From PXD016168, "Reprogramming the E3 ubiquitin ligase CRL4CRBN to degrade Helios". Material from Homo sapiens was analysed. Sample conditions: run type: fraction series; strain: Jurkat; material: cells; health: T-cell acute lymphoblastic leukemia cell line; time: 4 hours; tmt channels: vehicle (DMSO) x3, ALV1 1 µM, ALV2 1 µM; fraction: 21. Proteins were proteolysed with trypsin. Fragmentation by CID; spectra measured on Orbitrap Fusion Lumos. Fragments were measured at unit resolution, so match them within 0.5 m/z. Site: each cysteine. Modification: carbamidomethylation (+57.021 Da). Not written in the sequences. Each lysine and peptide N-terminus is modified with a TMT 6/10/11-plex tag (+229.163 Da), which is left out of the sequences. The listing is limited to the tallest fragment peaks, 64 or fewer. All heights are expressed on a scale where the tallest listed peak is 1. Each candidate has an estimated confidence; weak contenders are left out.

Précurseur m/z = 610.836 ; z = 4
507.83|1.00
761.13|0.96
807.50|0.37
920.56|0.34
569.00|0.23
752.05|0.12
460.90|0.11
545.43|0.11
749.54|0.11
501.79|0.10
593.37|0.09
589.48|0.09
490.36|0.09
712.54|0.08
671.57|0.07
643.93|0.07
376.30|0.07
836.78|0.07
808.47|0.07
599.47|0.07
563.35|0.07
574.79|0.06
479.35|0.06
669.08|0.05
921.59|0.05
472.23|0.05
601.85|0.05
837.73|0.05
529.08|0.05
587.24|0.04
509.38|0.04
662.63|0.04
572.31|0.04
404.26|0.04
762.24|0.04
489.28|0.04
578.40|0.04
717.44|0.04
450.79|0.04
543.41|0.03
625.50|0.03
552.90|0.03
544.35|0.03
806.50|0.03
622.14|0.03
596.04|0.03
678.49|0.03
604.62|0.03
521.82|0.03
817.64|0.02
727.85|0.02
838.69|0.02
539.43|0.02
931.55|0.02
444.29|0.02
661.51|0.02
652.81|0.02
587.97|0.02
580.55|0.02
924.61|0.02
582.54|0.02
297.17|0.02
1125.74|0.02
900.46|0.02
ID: LDGYELPSSLPPHLVPPSHR
Confidence in the match: secure, 99%
Other contenders: nothing close
Modifications: only the fixed ones; Molecular formula: C109[13C]4H175N28[15N]O31; Matched intensity: 66%; Bonds covered: 8 of 19; Neutral mass: 2439.315 Da; Order taken from the database: L1-Y4, P11-V15, P16-R20
Interpreted peaks:
507.83|1.00 (y14(3+))
761.13|0.96 (y14(2+))
807.50|0.37 (b5)
920.56|0.34 (b6)
569.00|0.23 (y10(2+))
752.05|0.12 (y14-H2O(2+))
460.90|0.11 (b6(2+))
545.43|0.11 (y15(3+))
749.54|0.11 (unassigned)
501.79|0.10 (y14-H2O(3+))
593.37|0.09 (y5)
589.48|0.09 (unassigned)
490.36|0.09 (unassigned)
712.54|0.08 (y13(2+))
671.57|0.07 (unassigned)
643.93|0.07 (unassigned)
376.30|0.07 (unassigned)
836.78|0.07 (unassigned)
808.47|0.07 (b5 isotope)
599.47|0.07 (unassigned)
563.35|0.07 (unassigned)
574.79|0.06 (unassigned)
479.35|0.06 (unassigned)
669.08|0.05 (y12(2+))
921.59|0.05 (b6 isotope)
472.23|0.05 (unassigned)
601.85|0.05 (unassigned)
837.73|0.05 (unassigned)
529.08|0.05 (unassigned)
587.24|0.04 (unassigned)
509.38|0.04 (unassigned)
662.63|0.04 (unassigned)
572.31|0.04 (unassigned)
404.26|0.04 (unassigned)
762.24|0.04 (unassigned)
489.28|0.04 (unassigned)
578.40|0.04 (unassigned)
717.44|0.04 (unassigned)
450.79|0.04 (unassigned)
543.41|0.03 (unassigned)
625.50|0.03 (y11(2+))
552.90|0.03 (unassigned)
544.35|0.03 (unassigned)
806.50|0.03 (unassigned)
622.14|0.03 (unassigned)
596.04|0.03 (unassigned)
678.49|0.03 (b4)
604.62|0.03 (unassigned)
521.82|0.03 (unassigned)
817.64|0.02 (y15(2+))
727.85|0.02 (unassigned)
838.69|0.02 (unassigned)
539.43|0.02 (unassigned)
931.55|0.02 (unassigned)
444.29|0.02 (unassigned)
661.51|0.02 (unassigned)
652.81|0.02 (unassigned)
587.97|0.02 (unassigned)
580.55|0.02 (unassigned)
924.61|0.02 (unassigned)
582.54|0.02 (unassigned)
297.17|0.02 (unassigned)
1125.74|0.02 (unassigned)
900.46|0.02 (unassigned)